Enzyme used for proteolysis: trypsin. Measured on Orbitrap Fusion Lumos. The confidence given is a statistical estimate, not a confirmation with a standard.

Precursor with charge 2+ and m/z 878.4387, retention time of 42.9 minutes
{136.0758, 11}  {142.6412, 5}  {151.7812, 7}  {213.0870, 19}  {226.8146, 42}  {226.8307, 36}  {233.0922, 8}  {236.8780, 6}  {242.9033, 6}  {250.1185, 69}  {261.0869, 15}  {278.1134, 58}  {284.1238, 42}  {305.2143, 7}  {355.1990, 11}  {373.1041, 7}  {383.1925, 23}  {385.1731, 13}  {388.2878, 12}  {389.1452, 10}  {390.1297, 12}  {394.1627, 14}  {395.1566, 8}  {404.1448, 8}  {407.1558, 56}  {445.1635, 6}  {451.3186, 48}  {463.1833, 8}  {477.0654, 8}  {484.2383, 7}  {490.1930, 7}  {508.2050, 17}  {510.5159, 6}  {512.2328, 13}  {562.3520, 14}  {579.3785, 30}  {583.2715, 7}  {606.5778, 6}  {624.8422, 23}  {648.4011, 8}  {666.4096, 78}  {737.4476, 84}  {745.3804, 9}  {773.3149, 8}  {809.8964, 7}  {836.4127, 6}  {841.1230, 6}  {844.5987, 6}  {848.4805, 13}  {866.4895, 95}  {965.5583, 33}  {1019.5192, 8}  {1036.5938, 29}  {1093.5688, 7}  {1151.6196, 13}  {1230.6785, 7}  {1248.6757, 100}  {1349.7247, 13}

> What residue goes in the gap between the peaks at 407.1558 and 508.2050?
The gap equals 101.0492 and corresponds to threonine (T), which has a residue mass of 101.0477.

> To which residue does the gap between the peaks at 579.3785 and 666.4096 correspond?
The difference is 87.0311, which corresponds to serine (S), residue mass 87.0320.

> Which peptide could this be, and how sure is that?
{"NYETPDAVEASQK[+304.2071]": "very high"}

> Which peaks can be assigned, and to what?
- 451.3186: y1
- 579.3785: y2
- 666.4096: y3
- 737.4476: y4
- 866.4895: y5
- 965.5583: y6
- 1036.5938: y7
- 1151.6196: y8
- 1248.6757: y9
- 624.8422: y9^2
- 1349.7247: y10
- 278.1134: b2
- 407.1558: b3
- 508.2050: b4
- 562.3520: y2-NH3
- 648.4011: y3-H2O
- 848.4805: y5-H2O
- 261.0869: b2-NH3
- 389.1452: b3-H2O
- 390.1297: b3-NH3
- 490.1930: b4-H2O
- 773.3149: b7-H2O
- 250.1185: a2
- 213.0870: int. PD
- 284.1238: int. PDA
- 383.1925: int. PDAV
- 385.1731: int. TPDA
- 394.1627: int. YET
- 512.2328: int. PDAVE
- 583.2715: int. PDAVEA
- 136.0758: imm Y
- 305.2143: whole tag

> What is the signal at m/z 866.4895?
At m/z 866.4895 the ion is y5, which denotes the last 5 residues (EASQK), charge 1+.

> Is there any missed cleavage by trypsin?
No site was missed.

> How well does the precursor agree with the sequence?
Calculation gives m/z 878.4397, hence an error of -1.1 ppm.